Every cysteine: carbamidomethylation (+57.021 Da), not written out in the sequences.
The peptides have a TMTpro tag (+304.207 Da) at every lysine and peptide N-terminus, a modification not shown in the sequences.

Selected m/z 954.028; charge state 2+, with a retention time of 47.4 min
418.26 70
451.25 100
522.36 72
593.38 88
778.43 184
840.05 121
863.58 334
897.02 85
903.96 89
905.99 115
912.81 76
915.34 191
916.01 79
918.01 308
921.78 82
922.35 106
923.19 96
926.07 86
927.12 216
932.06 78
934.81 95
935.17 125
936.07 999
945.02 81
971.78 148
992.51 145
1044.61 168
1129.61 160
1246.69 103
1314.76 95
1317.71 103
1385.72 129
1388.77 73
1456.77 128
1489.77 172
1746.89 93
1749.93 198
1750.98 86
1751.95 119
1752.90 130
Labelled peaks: 451.25 (y1 +K), 522.36 (y2 +A), 593.38 (y3 +A), 778.43 (y6 +GGA), 1044.61 (y8 +EH), 1246.69 (y10 +SD), 1317.71 (y11 +A), 1388.77 (y12 +A), 1489.77 (y13 +T), 418.26 (b1 +L), 863.58 (b6), 992.51 (b7 +E), 1129.61 (b8 +H), 1314.76 (b11 +GGA), 1385.72 (b12 +A), 1456.77 (b13 +A), 945.02 (prec-H2O++)
Likeliest peptide: LTAASDEHGGAAAK, confident
Molecular formula: C69[13C]14H137N19[15N]4O27 | Calculated monoisotopic mass: 1906.0405 Da | Protein's organism: Streptomyces formicae | Neutral mass: 1906.041 Da

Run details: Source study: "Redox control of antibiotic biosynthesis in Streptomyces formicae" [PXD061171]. Sample organism: Streptomyces formicae. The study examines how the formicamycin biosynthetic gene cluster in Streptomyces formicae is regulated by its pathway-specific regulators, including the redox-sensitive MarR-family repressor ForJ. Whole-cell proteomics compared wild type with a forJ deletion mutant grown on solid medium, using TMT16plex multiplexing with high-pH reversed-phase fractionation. The sample: material: whole-cell biomass; medium: SFM agar; time: 5 days growth. Enzyme: trypsin. Spectra were recorded on Orbitrap Eclipse using CID fragmentation. The fragment scans are low resolution (about ±0.5 m/z).